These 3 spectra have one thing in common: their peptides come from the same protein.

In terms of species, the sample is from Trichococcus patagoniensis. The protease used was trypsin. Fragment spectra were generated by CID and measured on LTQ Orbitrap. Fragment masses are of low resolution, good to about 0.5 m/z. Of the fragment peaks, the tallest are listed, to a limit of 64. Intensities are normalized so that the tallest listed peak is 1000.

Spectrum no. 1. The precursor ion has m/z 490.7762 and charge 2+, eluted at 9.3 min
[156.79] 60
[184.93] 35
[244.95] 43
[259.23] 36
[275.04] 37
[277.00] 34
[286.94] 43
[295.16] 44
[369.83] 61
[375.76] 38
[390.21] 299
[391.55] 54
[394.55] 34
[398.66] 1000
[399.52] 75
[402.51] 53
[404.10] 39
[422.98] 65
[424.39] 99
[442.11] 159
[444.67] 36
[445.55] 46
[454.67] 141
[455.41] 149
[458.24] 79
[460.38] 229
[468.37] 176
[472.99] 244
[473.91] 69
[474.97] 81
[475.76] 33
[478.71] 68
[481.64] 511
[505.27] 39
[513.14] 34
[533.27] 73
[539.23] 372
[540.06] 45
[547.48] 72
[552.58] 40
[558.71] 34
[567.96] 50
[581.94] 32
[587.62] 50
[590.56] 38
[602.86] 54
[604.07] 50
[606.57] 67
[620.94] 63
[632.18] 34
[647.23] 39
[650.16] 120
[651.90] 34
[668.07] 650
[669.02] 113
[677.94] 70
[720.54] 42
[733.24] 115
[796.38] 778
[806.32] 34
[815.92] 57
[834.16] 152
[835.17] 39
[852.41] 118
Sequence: ALKEAGYTK (secure)
Fragment ions: 468.37 is y4, 539.23 is y5, 668.07 is y6, 796.38 is y7, 398.66 is y7++, 455.41 is y8++, 184.93 is b2, 442.11 is b4, 513.14 is b5, 733.24 is b7, 834.16 is b8, 650.16 is y6-H2O, 295.16 is b3-H2O, 481.64 is precursor-H2O++, 540.06 is y5 iso1, 669.02 is y6 iso1, 835.17 is b8 iso1

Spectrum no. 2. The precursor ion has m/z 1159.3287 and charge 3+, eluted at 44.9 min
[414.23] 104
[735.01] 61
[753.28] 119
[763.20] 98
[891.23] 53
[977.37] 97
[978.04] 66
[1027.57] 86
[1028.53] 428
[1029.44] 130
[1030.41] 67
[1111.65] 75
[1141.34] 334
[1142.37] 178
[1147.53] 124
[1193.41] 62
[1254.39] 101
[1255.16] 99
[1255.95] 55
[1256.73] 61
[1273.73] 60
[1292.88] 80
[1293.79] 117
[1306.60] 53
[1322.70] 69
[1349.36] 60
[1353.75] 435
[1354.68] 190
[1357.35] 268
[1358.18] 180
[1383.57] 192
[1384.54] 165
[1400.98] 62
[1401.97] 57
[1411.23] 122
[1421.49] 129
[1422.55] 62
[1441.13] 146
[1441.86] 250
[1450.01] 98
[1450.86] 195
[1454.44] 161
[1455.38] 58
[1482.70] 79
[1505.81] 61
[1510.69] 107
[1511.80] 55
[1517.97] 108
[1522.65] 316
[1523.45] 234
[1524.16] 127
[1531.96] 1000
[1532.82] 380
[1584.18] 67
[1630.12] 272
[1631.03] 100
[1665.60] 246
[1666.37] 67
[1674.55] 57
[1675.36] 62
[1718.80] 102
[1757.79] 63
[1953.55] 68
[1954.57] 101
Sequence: LAGTILSNPVKVEVTPVSSTVEIIHQSVYPVAK (secure)
Fragment ions: 414.23 is y4, 763.20 is y7, 891.23 is y8, 1141.34 is y10, 1254.39 is y11, 1383.57 is y12, 1482.70 is y13, 1757.79 is y16, 977.37 is y18++, 1353.75 is y25++, 1411.23 is y26++, 1454.44 is y27++, 1510.69 is y28++, 1193.41 is b12, 1322.70 is b13, 1421.49 is b14, 1522.65 is b15, 1718.80 is b17, 1111.65 is b22++, 1292.88 is b25++, 1357.35 is b26++, 1400.98 is b27++, 1450.01 is b28++, 1531.96 is b29++, 1630.12 is b31++, 1665.60 is b32++, 753.28 is b8-NH3, 1505.81 is b15-NH3, 1441.13 is b28-H2O++, 1028.53 is y9 or y19++, 1142.37 is y10 iso1, 1384.54 is y12 iso1, 1422.55 is b14 iso1, 1523.45 is b15 iso1

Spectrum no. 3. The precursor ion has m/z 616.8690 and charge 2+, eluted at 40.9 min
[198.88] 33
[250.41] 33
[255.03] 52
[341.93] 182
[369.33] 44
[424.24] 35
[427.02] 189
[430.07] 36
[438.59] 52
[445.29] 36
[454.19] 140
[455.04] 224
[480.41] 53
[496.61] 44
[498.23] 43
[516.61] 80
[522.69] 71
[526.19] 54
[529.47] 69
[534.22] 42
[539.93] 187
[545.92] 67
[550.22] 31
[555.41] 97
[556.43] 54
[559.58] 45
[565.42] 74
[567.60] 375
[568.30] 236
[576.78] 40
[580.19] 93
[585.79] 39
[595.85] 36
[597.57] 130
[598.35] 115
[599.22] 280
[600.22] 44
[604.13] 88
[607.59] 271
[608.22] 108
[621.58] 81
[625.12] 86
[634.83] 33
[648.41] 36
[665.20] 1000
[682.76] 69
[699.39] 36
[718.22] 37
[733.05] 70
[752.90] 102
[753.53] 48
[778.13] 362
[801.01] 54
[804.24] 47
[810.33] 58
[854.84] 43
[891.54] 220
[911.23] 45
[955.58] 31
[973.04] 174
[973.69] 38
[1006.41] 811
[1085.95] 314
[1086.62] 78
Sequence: LLDLIGQGYIK (secure)
Fragment ions: 665.20 is y6, 778.13 is y7, 891.54 is y8, 1006.41 is y9, 341.93 is b3, 455.04 is b4, 568.30 is b5, 625.12 is b6, 810.33 is b8, 1086.62 is b10, 550.22 is b5-H2O, 198.88 is a2, 427.02 is a4, 607.59 is precursor-H2O++

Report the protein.
ATP-dependent RNA helicase CshA (C8U37_11537, A0A2T5IGJ4).

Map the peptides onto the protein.
ALKEAGYTK (15-23), LLDLIGQGYIK (134-144), LAGTILSNPVKVEVTPVSSTVEIIHQSVYPVAK (195-227).

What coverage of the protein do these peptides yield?
Residues covered: 53; residues in the protein: 427; coverage: 12%.